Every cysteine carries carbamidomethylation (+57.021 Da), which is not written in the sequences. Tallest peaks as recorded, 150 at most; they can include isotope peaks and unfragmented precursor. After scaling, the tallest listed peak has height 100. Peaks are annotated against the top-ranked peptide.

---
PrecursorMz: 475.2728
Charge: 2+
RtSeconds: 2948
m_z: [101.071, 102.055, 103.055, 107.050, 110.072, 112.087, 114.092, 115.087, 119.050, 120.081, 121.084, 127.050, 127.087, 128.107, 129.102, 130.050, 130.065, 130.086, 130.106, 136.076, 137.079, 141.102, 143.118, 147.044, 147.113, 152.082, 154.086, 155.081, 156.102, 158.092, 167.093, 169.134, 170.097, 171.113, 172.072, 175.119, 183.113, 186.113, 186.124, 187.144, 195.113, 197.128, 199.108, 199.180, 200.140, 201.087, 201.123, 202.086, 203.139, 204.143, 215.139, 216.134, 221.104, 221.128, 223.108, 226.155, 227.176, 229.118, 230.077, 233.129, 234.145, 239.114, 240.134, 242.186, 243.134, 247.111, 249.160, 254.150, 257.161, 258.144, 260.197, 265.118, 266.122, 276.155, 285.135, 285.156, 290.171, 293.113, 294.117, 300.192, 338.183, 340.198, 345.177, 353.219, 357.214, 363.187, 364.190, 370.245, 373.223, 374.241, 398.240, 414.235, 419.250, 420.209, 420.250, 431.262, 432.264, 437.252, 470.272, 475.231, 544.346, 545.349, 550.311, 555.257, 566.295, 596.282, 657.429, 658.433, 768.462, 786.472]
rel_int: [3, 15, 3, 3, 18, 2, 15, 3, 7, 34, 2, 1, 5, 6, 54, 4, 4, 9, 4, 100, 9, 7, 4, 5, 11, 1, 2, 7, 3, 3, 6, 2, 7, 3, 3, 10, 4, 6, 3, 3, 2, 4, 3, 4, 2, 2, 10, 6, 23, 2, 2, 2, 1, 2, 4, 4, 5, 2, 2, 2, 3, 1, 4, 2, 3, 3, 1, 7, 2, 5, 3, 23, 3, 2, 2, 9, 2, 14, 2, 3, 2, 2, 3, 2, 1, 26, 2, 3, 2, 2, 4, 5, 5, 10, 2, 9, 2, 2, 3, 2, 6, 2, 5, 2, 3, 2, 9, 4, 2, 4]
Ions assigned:
147.113: y1+
260.197: y2+
374.241: y3+
431.262: y4+
216.134: y4++
544.346: y5+
657.429: y6+
786.472: y7+
293.113: b2+
129.102: y1-H2O+
130.086: y1-NH3+
242.186: y2-H2O+
357.214: y3-NH3+
414.235: y4-NH3+
768.462: y7-H2O+
265.118: a2+
285.156: int LGN
398.240: int LLGN
102.055: E immonium
136.076: Y immonium
137.079: Y immonium M+1
266.122: a2+ M+1
294.117: b2+ M+1
432.264: y4+ M+1
545.349: y5+ M+1
658.433: y6+ M+1
Proposed sequence: YELLGNIK
ID confidence: 0.99
PTMs: none; Elemental formula: C44H72N10O13; Mass error: +3.2 ppm; Matched intensity: 44%; Bonds covered: 7 of 7

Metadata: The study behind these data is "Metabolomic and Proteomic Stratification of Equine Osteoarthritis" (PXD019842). Organism of origin: Equus caballus. Conditions of this sample: material: synovial fluid; extract: ProteoMiner depleted. Proteolytic enzyme: trypsin. Spectrometer: Q Exactive.